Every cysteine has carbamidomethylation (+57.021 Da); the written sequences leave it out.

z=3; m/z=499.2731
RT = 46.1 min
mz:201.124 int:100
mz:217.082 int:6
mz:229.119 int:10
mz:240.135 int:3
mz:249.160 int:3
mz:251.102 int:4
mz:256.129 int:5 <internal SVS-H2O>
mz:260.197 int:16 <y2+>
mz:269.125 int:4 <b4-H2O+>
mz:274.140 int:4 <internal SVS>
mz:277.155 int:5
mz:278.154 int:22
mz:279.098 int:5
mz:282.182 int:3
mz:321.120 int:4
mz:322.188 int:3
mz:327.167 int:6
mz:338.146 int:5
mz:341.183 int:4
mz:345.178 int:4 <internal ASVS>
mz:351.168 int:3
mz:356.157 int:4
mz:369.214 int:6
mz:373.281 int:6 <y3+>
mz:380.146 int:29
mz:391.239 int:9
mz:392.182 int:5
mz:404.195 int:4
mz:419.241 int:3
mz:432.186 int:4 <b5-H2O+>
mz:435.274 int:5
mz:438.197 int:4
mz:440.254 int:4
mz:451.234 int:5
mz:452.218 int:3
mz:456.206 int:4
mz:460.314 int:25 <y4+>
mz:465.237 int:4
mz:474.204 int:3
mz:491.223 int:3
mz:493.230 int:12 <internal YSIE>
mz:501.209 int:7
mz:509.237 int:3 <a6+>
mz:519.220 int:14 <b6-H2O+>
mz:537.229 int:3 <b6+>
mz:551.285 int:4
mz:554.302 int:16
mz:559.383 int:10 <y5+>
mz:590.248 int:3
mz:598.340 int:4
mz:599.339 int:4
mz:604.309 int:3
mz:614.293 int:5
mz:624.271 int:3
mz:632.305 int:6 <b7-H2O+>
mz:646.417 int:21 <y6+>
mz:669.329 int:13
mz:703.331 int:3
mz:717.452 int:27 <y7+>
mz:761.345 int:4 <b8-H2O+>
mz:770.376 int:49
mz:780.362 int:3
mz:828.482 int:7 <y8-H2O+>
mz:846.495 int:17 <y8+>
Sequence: AGTGYSIEASVSILK (99%)
Modifications: none
Elemental formula: C66H110N16O23
Theoretical neutral mass: 1494.7930 Da
Share of listed intensity explained: 32%
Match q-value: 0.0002
Protein: Apolipophorin isoform X1 (LOC113521068, A0A6J1X726)
Residues: 358-372
Taxon: Galleria mellonella
Precursor neutral mass: 1494.797 Da
Order not fixed by the main ion series: A1-S6, L14-K15

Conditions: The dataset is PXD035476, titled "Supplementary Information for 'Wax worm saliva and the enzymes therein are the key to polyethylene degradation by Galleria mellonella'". Sample: Galleria mellonella. Sample conditions: material: saliva; time: larva; medium: beeswax. Digestion protease: trypsin. Instrument = Q Exactive HF.